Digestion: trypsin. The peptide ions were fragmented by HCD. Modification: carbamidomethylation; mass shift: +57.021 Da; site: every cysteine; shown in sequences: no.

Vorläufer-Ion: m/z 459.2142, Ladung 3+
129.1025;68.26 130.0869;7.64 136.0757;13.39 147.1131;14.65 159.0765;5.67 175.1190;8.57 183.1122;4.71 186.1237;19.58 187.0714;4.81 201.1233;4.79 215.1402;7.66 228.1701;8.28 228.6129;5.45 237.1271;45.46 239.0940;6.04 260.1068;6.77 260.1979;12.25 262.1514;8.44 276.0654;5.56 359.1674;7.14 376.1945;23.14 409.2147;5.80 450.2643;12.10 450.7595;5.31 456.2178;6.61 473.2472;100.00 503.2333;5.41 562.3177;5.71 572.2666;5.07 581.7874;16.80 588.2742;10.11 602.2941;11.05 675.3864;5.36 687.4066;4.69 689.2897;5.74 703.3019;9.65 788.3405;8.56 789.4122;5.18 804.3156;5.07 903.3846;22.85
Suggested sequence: VKVCDADDPNSR 0.99
Modified residues: only the fixed ones
Elemental formula: C54H90N18O22S
Mass error: +0.7 ppm
Share of listed intensity explained: 54%
Bonds covered: 8 of 11
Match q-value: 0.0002
Order taken from the database: V1-K2, V3-D5
Marked peaks:
129.1025;68.26(unknown) 130.0869;7.64(unknown) 136.0757;13.39(unknown) 147.1131;14.65(unknown) 159.0765;5.67(internal-DA-CO) 175.1190;8.57(y_1) 183.1122;4.71(unknown) 186.1237;19.58(unknown) 187.0714;4.81(internal-DA) 201.1233;4.79(unknown) 215.1402;7.66(unknown) 228.1701;8.28(b_2) 228.6129;5.45(y_4-NH3^2+) 237.1271;45.46(y_4^2+) 239.0940;6.04(unknown) 260.1068;6.77(internal-VC) 260.1979;12.25(unknown) 262.1514;8.44(y_2) 276.0654;5.56(internal-CD) 359.1674;7.14(y_3-NH3) 376.1945;23.14(y_3) 409.2147;5.80(unknown) 450.2643;12.10(unknown) 450.7595;5.31(unknown) 456.2178;6.61(y_4-NH3) 473.2472;100.00(y_4) 503.2333;5.41(unknown) 562.3177;5.71(unknown) 572.2666;5.07(unknown) 581.7874;16.80(unknown) 588.2742;10.11(y_5) 602.2941;11.05(b_5) 675.3864;5.36(unknown) 687.4066;4.69(unknown) 689.2897;5.74(unknown) 703.3019;9.65(y_6) 788.3405;8.56(unknown) 789.4122;5.18(unknown) 804.3156;5.07(unknown) 903.3846;22.85(b_8)